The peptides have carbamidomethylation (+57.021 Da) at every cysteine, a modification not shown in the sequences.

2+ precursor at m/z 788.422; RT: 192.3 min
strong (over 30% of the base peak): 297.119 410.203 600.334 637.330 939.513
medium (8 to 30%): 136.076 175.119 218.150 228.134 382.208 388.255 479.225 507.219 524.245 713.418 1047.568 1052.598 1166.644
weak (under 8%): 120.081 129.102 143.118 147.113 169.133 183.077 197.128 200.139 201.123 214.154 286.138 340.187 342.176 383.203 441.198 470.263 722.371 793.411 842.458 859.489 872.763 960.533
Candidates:
1) (-17.03)-QANLNLPELPDGIAK, 99%
Elemental formula: C70H114N18O23; Calculated monoisotopic mass: 1574.8304 Da; Share of listed intensity explained: 81%; Bonds covered: 11 of 14; Measured neutral mass: 1574.829 Da; Order taken from the database: Q1-A2, P10-D11, G12-I13
Labelled peaks: y1 at 147.113 | y2 at 218.150 | y4 at 388.255 | y6 at 600.334 | y7 at 713.418 | y8 at 842.458 | y9 at 939.513 | y9++ at 470.263 | y10 at 1052.598 | y11 at 1166.644 | b2 at 183.077 | b3 at 297.119 | b4 at 410.203 | b5 at 524.245 | b6 at 637.330 | y1-H2O at 129.102 | y2-H2O at 200.139 | y2-NH3 at 201.123 | b5-NH3 at 507.219 | a4 at 382.208 | internal-NL at 228.134 | internal-DGI at 286.138 | internal-LPE at 340.187 | internal-NLN at 342.176

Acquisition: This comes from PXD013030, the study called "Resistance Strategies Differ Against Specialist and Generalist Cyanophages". Conditions of this sample: organism: Synechococcus; treatment: uninfected. The proteins were cleaved with trypsin. Acquired on Q Exactive with HCD.